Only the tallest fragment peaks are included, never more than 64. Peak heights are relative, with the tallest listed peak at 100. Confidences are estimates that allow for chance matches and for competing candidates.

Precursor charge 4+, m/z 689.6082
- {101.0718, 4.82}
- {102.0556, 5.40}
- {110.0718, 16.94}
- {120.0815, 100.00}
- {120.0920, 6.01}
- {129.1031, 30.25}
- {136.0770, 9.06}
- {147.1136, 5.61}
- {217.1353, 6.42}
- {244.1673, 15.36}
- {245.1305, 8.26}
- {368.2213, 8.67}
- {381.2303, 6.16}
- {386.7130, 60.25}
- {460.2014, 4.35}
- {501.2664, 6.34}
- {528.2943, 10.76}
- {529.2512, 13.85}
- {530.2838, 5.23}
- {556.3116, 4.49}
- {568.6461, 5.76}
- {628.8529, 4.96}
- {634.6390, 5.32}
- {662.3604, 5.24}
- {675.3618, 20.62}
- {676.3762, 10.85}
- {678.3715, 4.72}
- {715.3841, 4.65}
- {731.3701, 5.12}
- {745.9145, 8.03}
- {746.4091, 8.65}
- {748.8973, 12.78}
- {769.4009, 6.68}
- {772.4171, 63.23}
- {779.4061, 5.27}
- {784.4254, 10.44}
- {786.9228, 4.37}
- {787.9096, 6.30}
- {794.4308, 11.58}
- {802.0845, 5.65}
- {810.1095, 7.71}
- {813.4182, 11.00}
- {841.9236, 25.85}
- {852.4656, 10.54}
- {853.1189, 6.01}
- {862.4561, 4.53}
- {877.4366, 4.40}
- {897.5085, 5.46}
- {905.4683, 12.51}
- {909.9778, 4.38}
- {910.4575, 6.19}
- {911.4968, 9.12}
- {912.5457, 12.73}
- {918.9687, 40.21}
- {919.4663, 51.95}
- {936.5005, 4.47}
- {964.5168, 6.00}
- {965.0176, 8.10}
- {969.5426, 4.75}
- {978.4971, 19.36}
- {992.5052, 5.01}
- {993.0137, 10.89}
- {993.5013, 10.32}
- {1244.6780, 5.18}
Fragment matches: 147.1136 (y1); 244.1673 (y2); 381.2303 (y3); 528.2943 (y4); 675.3618 (y5); 772.4171 (y6); 386.7130 (y6 2+); 556.3116 (b5); 784.4254 (b7); 897.5085 (b8); 1244.6780 (b11); 748.8973 (b13 2+); 813.4182 (b14 2+); 841.9236 (b15 2+); 918.9687 (b17 2+); 992.5052 (b18 2+); 129.1031 (y1-H2O); 910.4575 (b17-NH3 2+); 217.1353 (FP-CO internal); 245.1305 (FP internal); 101.0718 (imm(Q)); 102.0556 (imm(E)); 110.0718 (imm(H)); 120.0815 (imm(F)); 919.4663 (b17 2+ 13C); 993.0137 (b18 2+ 13C)
Peptide: KLGQELDLFSLHDEGPGFPFFHPK
How sure: 0.99
Other candidates: none
Modified residues: none | Chemical formula: C131H187N31O35 | Error: +8.4 ppm | Protein: Threonine--tRNA ligase (thrS, A0A8S0Y1T8) | Location: 245-268 | Taxon: Acididesulfobacillus acetoxydans

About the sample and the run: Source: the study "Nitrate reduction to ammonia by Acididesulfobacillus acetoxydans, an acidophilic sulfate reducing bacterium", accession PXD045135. Origin (species): Acididesulfobacillus acetoxydans. The sample: strain: DSM 29876; material: cells; medium: anoxic basal medium with glycerol and yeast extract; time: mid-exponential phase; treatment: sulfate as electron acceptor (20 mM sulfate). The digesting enzyme was trypsin. Which instrument and fragmentation? Orbitrap Exploris 480 and HCD.